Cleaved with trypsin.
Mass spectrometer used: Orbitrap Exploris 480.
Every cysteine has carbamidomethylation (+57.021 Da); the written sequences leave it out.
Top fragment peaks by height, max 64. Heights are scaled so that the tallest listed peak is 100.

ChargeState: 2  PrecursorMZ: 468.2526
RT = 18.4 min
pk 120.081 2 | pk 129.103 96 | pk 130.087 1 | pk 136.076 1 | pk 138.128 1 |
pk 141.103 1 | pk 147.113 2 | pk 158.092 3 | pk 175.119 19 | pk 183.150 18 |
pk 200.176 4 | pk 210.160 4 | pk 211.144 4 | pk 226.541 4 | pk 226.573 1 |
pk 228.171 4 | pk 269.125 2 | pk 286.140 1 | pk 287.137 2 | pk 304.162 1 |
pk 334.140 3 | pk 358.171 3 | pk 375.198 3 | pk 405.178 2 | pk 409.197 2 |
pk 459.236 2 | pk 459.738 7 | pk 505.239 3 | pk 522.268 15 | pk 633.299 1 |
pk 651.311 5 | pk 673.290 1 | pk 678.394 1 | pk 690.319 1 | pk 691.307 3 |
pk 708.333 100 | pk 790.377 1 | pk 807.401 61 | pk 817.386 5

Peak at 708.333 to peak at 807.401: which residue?
Between the peaks lies a gap of 99.068, matching valine (V), for which the residue mass is 99.068.

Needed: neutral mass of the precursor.
The neutral mass is 934.491 Da, from (m/z − 1.00728) × 2.

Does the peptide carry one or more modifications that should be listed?
The answer is no.

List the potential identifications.
KVGEFAER, 99%

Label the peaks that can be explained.
| m/z | ion |
|---|---|
| 175.119 | y1 +R |
| 304.162 | y2 +E |
| 375.198 | y3 +A |
| 522.268 | y4 +F |
| 651.311 | y5 +E |
| 708.333 | y6 +G |
| 807.401 | y7 +V |
| 228.171 | b2 +KV |
| 158.092 | y1-NH3 |
| 287.137 | y2-NH3 |
| 358.171 | y3-NH3 |
| 505.239 | y4-NH3 |
| 633.299 | y5-H2O |
| 690.319 | y6-H2O |
| 691.307 | y6-NH3 |
| 790.377 | y7-NH3 |
| 210.160 | b2-H2O |
| 211.144 | b2-NH3 |
| 200.176 | a2 |
| 459.738 | p-NH3++ |
| 286.140 | VGE internal |
| 334.140 | GEF internal |
| 405.178 | GEFA internal |
| 120.081 | Imm-F |